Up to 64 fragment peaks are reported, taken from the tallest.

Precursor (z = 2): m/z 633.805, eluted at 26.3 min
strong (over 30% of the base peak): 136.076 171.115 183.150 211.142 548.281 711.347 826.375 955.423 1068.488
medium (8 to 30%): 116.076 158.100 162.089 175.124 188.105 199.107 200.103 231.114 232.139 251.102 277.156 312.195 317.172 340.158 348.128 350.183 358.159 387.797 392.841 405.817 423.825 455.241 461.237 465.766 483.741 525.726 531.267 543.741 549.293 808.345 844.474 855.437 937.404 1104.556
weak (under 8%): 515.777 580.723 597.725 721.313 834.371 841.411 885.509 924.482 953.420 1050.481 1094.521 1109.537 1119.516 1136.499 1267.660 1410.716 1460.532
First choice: TPLEDYSTQGR, confident
Modifications: none; Calculated mass: 1265.5888 Da; Matched intensity: 50%; Cleavages seen: 6 of 10; Protein: DNA gyrase subunit A (gyrA, Q8NUC6); Protein positions: 731-741; Taxon: Corynebacterium glutamicum; Observed mass: 1265.595 Da; Residues whose order the peaks leave open: T1-P2, S7-Q9, G10-R11
Marked peaks: 232.139 is y2, 548.281 is y5, 711.347 is y6, 826.375 is y7, 955.423 is y8, 1068.488 is y9, 199.107 is b2, 312.195 is b3, 808.345 is y7-H2O, 937.404 is y8-H2O, 1050.481 is y9-H2O, 171.115 is a2, 251.102 is internal YS, 136.076 is Imm-Y

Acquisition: The sample originates from Corynebacterium glutamicum ATCC 13032. Experimental condition: strain: ATCC 13032; genotype: wild type; material: cells; medium: glucose minimal medium; time: late exponential phase; treatment: regular iron; dose: 36 µM iron. Cleavage enzyme: trypsin. Acquired on TripleTOF 6600.